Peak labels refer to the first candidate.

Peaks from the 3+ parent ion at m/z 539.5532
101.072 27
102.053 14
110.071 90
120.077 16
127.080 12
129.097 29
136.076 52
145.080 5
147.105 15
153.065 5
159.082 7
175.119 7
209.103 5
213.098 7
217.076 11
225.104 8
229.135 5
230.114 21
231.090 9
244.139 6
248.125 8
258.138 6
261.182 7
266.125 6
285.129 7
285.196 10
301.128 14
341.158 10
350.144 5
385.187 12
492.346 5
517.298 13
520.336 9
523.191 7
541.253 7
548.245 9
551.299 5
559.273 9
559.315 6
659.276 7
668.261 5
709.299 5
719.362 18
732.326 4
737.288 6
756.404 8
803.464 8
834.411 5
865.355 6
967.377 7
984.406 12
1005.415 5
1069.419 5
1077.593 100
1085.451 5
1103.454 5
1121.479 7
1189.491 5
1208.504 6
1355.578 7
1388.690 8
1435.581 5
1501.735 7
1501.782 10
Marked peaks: Imm-Q at 101.07 | y1-H2O+ at 102.05 | Imm-H at 110.07 | Imm-Y at 136.08 | y2-H2O+ at 230.11 | y2+ at 248.13 | y3+ at 385.19 | y4+ at 548.25 | y5-H2O+ at 659.28 | y8-NH3+ at 967.38 | y8+ at 984.41 | b9-CH4SO+ at 1005.42 | b9+ at 1069.42 | y9-H2O+ at 1103.45 | y9+ at 1121.48 | y10+ at 1208.50 | y11+ at 1355.58
Candidate peptides:
- M[Oxidation]NFSHGSYEYHQT	99%
Elemental formula: C70H93N19O24S; Calculated mass: 1615.6362 Da; Error: +1.0 ppm; Bonds covered: 7 of 12; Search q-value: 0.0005; Cleavage: one end was not made by the enzyme

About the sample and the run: Enzymatic digestion was performed using trypsin.